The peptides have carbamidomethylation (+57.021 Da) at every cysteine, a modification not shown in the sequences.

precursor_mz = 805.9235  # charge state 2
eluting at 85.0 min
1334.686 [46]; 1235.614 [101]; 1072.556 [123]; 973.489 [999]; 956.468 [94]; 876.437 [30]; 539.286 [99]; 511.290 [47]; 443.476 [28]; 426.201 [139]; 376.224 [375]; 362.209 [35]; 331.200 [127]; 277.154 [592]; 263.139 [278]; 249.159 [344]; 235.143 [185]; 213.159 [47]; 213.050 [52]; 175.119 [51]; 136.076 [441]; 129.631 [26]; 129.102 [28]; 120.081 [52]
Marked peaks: 973.489 -> y10, 277.154 -> b2, 136.076 -> Imm-Y, 376.224 -> b3, 249.159 -> a2, 263.139 -> int. VY, 235.143 -> int. VY-CO, 1072.556 -> y11, 1235.614 -> y12, 539.286 -> b4, 956.468 -> y10-NH3, 175.119 -> y1, 213.159 -> int. LV, 511.290 -> a4, 1334.686 -> y13, 362.209 -> int. VYV, 876.437 -> y9
Match: YLVYVPAGAMNGISR, probability 90%
Share of listed intensity explained: 90%
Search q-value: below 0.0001
Observed mass: 1609.832 Da

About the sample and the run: Taxon: Microbacterium sp. LEw-1055. Proteins separated by SDS-PAGE, bands sliced and digested with trypsin; peptides analysed by nanoLC-MS/MS on a Q Exactive HF with a 180-min gradient. Conditions of this sample: strain: Viu22. Protease: trypsin. The data come from Q Exactive HF.